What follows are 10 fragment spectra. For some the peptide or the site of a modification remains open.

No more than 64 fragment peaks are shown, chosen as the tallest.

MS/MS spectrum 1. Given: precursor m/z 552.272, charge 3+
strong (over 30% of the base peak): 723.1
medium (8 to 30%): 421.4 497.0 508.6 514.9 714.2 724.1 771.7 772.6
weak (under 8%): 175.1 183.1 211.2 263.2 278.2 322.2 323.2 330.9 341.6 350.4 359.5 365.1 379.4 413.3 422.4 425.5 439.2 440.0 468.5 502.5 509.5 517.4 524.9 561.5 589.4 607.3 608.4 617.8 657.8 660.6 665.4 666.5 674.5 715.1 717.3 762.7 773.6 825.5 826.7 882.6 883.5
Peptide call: unidentified
Neutral mass: 1653.794 Da

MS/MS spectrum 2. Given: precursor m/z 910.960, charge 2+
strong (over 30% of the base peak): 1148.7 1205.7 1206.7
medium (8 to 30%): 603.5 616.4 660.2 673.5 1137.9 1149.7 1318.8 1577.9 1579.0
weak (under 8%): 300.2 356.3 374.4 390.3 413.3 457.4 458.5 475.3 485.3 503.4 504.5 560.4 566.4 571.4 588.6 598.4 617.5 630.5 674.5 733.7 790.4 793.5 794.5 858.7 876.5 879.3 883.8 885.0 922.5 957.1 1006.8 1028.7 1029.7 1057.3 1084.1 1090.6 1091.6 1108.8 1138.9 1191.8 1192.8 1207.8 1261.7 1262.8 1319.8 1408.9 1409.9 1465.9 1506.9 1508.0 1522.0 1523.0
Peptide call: LELFLPE[+57.0215]EYPM[+15.9949]AAPK
Match probability: 0.65
Also possible: LELFLPEE[+57.0215]YPM[+15.9949]AAPK - 0.05
Too few site-determining ions to place the modification firmly.
Neutral mass: 1819.905 Da
Ions assigned, assuming the first: 356.3 = b3+, 475.3 = a4+, 485.3 = b4-H2O+, 503.4 = b4+, 504.5 = b4+ M+1, 588.6 = a5+, 603.5 = y10++, 616.4 = b5+, 617.5 = b5+ M+1, 630.5 = y6+, 660.2 = y11++, 793.5 = y7+, 794.5 = y7+ M+1, 922.5 = y8+, 1028.7 = b8+, 1029.7 = b8+ M+1, 1090.6 = y9-H2O+, 1091.6 = y9-NH3+, 1191.8 = b9+, 1192.8 = b9+ M+1, 1205.7 = y10+, 1206.7 = y10+ M+1, 1318.8 = y11+, 1319.8 = y11+ M+1, 1465.9 = y12+, 1506.9 = b12+, 1508.0 = b12+ M+1, 1577.9 = b13+, 1579.0 = y13+

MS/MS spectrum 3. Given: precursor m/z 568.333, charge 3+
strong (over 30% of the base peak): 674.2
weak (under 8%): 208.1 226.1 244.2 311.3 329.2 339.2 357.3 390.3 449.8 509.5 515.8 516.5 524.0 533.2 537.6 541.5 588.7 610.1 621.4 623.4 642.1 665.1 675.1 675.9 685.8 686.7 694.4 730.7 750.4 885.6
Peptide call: [+42.0106]-NSIPVSPVRPKPIEK
Match probability: 0.35
Neutral mass: 1701.977 Da
Ions assigned: 226.1 = b2-H2O+, 329.2 = a3+, 339.2 = b3-H2O+, 357.3 = b3+, 449.8 = y12+++, 665.1 = y12-H2O++, 674.2 = y12++, 730.7 = y13++

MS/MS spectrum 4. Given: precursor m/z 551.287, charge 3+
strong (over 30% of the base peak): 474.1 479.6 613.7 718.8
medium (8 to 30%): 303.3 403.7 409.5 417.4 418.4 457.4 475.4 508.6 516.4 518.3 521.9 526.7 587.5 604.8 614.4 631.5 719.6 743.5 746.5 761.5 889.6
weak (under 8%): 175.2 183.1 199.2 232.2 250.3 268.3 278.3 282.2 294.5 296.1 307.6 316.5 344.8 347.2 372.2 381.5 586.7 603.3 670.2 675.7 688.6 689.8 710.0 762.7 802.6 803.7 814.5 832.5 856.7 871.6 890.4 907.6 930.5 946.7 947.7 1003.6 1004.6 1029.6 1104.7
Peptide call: unassigned
Neutral mass: 1650.839 Da

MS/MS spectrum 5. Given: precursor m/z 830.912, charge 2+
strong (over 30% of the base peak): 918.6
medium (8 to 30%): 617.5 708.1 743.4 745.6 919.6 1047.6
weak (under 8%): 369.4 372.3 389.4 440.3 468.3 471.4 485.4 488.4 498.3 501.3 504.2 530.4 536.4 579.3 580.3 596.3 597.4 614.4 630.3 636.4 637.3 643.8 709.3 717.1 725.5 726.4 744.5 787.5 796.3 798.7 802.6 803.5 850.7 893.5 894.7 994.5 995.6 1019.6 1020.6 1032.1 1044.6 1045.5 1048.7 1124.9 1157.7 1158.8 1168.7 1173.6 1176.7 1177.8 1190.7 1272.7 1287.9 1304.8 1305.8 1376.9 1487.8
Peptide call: IN[+0.9840]QQEEPGFEVITR
Match probability: 0.80
Also possible: INQ[+0.9840]QEEPGFEVITR - 0.10; INQQ[+0.9840]EEPGFEVITR - 0.05
Too few site-determining ions to place the modification firmly.
Neutral mass: 1659.809 Da
Ions assigned, assuming the first: 389.4 = y3+, 468.3 = b4-NH3+, 471.4 = y4-NH3+, 485.4 = b4+, 488.4 = y4+, 596.3 = b5-H2O+, 597.4 = b5-NH3+, 614.4 = b5+, 617.5 = y5+, 708.1 = y12-H2O++, 717.1 = y12++, 725.5 = b6-H2O+, 743.4 = b6+, 744.5 = b6+ M+1, 918.6 = y8+, 919.6 = y8+ M+1, 1044.6 = b9+, 1045.5 = b9+ M+1, 1047.6 = y9+, 1048.7 = y9+ M+1, 1173.6 = b10+, 1176.7 = y10+, 1177.8 = y10+ M+1, 1272.7 = b11+, 1304.8 = y11+, 1305.8 = y11+ M+1

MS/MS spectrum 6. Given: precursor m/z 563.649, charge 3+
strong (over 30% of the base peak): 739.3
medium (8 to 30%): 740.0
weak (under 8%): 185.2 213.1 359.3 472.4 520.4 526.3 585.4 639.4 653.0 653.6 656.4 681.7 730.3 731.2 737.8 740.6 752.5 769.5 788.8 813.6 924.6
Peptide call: LVN[+0.9840]GTSQSFIIRPQK
Match probability: 0.25
Also possible: LVNGTSQSFIIRPQ[+0.9840]K - 0.10
Too few site-determining ions to place the modification firmly.
Neutral mass: 1687.925 Da
Ions assigned, assuming the first: 185.2 = a2+, 213.1 = b2+, 526.3 = y14+++, 681.7 = y12++, 739.3 = y13++, 788.8 = y14++

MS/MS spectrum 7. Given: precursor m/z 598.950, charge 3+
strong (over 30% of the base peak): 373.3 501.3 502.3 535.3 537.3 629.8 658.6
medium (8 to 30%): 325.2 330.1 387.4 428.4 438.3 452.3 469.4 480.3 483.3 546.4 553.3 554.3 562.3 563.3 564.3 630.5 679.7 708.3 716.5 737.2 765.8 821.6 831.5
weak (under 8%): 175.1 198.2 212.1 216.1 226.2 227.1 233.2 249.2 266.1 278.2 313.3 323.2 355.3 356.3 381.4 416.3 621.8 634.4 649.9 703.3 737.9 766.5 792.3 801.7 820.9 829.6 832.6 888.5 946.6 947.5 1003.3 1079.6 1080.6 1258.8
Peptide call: HQDVPSQD[+57.0215]DSKPTQR
Match probability: 0.45
Also possible: HQD[+57.0215]VPSQDDSKPTQR - 0.20; [+57.0215]-HQDVPSQDDSKPTQR - 0.05
Too few site-determining ions to place the modification firmly.
Neutral mass: 1793.828 Da
Ions assigned, assuming the first: 175.1 = y1+, 249.2 = b2-NH3+, 266.1 = b2+, 416.3 = y7++, 452.3 = a4+, 480.3 = b4+, 501.3 = y4+, 553.3 = y14+++, 658.6 = y11++, 708.3 = y12++, 716.5 = y6+, 737.9 = b13-H2O++, 765.8 = y13++, 792.3 = b7+, 829.6 = y14++, 831.5 = y7+, 832.6 = y7+ M+1, 1079.6 = b9+, 1080.6 = b9+ M+1

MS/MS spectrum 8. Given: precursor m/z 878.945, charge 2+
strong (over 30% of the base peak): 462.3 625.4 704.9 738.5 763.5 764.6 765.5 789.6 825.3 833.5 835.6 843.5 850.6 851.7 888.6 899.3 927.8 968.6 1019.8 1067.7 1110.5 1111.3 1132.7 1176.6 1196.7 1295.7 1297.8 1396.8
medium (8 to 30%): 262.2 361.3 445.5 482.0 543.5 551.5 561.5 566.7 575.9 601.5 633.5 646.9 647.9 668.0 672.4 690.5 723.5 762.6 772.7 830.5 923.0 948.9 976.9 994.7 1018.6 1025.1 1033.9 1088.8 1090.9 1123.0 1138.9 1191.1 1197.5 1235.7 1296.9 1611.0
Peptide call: [+57.0215]-FGVVTEVVMIYDAEK
Match probability: 0.70
Neutral mass: 1755.875 Da
Ions assigned: 262.2 = b2+, 361.3 = b3+, 462.3 = y4+, 543.5 = b5-H2O+, 561.5 = b5+, 625.4 = y5+, 672.4 = b6-H2O+, 690.5 = b6+, 738.5 = y6+, 789.6 = b7+, 888.6 = b8+, 968.6 = y8+, 1067.7 = y9+, 1132.7 = b10+, 1196.7 = y10+, 1197.5 = y10+ M+1, 1295.7 = b11+, 1297.8 = y11+, 1396.8 = y12+, 1611.0 = b14+

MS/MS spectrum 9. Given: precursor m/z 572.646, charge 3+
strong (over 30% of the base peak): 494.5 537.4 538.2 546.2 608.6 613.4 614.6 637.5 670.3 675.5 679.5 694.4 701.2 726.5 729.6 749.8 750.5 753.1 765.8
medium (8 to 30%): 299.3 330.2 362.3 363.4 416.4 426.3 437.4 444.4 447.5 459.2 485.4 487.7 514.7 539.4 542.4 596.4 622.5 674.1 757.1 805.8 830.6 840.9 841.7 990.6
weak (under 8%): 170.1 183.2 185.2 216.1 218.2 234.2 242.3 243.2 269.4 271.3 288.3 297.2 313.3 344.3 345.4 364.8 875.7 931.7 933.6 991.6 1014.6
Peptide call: WEKLD[+57.0215]NFINRPVK
Match probability: 0.65
Also possible: WEK[+57.0215]LDNFINRPVK - 0.10
Too few site-determining ions to place the modification firmly.
Neutral mass: 1714.916 Da
Ions assigned, assuming the first: 243.2 = y6+++, 288.3 = a2+, 330.2 = y8+++, 416.4 = a3+, 426.3 = b3-H2O+, 437.4 = y7++, 444.4 = b3+, 494.5 = y8++, 539.4 = b4-H2O+, 596.4 = y5-NH3+, 613.4 = y5+, 614.6 = y5+ M+1, 701.2 = y11++, 726.5 = y6+, 729.6 = b5+, 765.8 = y12++, 990.6 = b7+, 991.6 = b7+ M+1

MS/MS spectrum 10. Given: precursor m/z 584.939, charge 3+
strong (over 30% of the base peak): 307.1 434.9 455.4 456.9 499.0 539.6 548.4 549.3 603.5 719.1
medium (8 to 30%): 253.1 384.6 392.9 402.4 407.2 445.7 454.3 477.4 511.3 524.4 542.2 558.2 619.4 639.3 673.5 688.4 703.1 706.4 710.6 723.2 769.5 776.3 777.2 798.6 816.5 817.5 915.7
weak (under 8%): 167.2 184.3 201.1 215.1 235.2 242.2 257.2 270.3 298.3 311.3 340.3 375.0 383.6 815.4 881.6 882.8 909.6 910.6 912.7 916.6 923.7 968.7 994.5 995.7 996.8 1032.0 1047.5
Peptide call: [+57.0215]-SDKGTEGWESAATQTK
Match probability: 0.15
Also possible: SDKGTE[+57.0215]GWESAATQTK - 0.10; SD[+57.0215]KGTEGWESAATQTK - 0.05
Too few site-determining ions to place the modification firmly.
Neutral mass: 1751.795 Da
Ions assigned, assuming the first: 242.2 = b2-H2O+, 477.4 = y4+, 499.0 = y14+++, 511.3 = y9++, 524.4 = b9++, 539.6 = y10++, 548.4 = y5+, 603.5 = b11++, 619.4 = y6+, 639.3 = b12++, 688.4 = y7-H2O+, 706.4 = y7+, 1047.5 = b9+

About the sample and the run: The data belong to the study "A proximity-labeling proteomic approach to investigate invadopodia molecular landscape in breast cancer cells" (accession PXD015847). The analysed material came from Homo sapiens. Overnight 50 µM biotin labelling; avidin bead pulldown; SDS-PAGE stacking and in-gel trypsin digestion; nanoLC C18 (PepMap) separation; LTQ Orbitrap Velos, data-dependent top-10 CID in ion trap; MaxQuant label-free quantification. The sample was digested using trypsin. Spectra from LTQ Orbitrap Velos. Fragments were measured at unit resolution, so match them within 0.5 m/z.